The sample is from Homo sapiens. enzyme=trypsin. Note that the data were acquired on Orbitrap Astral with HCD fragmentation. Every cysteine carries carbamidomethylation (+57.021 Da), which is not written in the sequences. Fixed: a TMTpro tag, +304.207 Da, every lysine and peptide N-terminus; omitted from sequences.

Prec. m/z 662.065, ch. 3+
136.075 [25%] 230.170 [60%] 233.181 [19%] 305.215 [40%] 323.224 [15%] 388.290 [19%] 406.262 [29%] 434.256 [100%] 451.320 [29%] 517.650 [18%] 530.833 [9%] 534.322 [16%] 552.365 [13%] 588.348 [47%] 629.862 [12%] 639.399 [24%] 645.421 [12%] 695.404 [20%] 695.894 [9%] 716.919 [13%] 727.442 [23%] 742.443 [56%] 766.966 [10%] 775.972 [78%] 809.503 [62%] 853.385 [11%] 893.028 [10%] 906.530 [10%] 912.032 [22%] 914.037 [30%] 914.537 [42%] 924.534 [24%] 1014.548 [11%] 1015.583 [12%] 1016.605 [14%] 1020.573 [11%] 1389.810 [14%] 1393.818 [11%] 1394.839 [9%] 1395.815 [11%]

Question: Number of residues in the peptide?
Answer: The peptide has 10 residues.

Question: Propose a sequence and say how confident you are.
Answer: {"EPPKN[+0.9840]GISTK": 0.99}

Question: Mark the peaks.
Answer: 305.215 tag ion, 406.262 a1+, 434.256 b1+, 451.320 y1+, 517.650 y9+++, 530.833 b4++, 552.365 y2+, 588.348 b5++, 639.399 y3+, 716.919 b8++, 727.442 y8++, 742.443 int(PPKN[+0.9840]), 766.966 y9-H2O++, 775.972 y9++, 809.503 y5+, 906.530 y6-H2O+, 924.534 y6+